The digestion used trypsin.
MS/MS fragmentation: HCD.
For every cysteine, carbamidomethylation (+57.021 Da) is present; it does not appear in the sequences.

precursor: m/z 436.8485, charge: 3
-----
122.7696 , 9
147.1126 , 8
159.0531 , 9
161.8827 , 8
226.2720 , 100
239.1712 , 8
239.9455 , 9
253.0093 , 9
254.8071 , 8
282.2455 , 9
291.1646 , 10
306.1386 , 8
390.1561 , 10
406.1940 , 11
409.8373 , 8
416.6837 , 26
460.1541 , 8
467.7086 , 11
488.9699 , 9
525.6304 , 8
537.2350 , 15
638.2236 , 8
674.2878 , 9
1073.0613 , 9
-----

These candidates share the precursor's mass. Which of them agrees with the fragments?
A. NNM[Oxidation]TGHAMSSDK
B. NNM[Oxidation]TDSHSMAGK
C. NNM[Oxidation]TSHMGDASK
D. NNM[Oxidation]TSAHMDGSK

D, which is NNM[Oxidation]TSAHMDGSK. Looking at matched b and y ions, we get 2 for A, 2 for B, 2 for C and 6 for D.

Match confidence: firm
Marked peaks:
416.6837  y8++
537.2350  y5
406.1940  y4
291.1646  y3
674.2878  y6
460.1541  b4-NH3
147.1126  y1